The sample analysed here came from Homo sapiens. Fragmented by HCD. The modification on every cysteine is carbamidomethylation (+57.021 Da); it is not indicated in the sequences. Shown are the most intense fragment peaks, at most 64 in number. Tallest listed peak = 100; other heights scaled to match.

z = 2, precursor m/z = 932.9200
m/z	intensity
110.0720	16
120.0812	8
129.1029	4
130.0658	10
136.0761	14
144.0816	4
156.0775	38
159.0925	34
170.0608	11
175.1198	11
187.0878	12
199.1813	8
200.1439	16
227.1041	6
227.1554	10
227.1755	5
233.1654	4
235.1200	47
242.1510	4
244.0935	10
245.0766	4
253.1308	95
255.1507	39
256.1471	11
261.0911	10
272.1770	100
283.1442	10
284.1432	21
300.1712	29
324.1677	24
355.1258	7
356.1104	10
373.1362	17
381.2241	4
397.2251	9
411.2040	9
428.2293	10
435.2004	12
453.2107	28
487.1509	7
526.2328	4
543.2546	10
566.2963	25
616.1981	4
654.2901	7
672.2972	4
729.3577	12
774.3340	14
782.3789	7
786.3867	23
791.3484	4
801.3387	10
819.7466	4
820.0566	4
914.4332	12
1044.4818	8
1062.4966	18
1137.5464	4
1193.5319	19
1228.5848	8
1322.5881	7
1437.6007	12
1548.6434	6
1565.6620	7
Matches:
1. WIQDEMEFGYIEAPH, 99%
Elemental formula: C86H117N19O26S
Error: +6.2 ppm
Explained intensity: 72%
Cleavages seen: 12 of 14
From protein: Protein-arginine deiminase type-1 (PADI1, Q9ULC6)
Identified fragments: imm H = 110.0720 | imm F = 120.0812 | imm Y = 136.0761 | y1 = 156.0775 | imm W = 159.0925 | y2-H2O = 235.1200 | int IQ = 242.1510 | int QD = 244.0935 | int DE = 245.0766 | y2 = 253.1308 | int EM = 261.0911 | a2 = 272.1770 | b2 = 300.1712 | y3 = 324.1677 | int QDE-H2O = 355.1258 | int QDE = 373.1362 | b3-NH3 = 411.2040 | b3 = 428.2293 | y4-H2O = 435.2004 | y4 = 453.2107 | b4-NH3 = 526.2328 | b4 = 543.2546 | y5 = 566.2963 | b5-H2O = 654.2901 | b5 = 672.2972 | y6 = 729.3577 | y13-H2O++ = 774.3340 | y7 = 786.3867 | y9-H2O = 1044.4818 | y9 = 1062.4966 | y10 = 1193.5319 | y11 = 1322.5881 | y12 = 1437.6007 | y13-NH3 = 1548.6434 | y13 = 1565.6620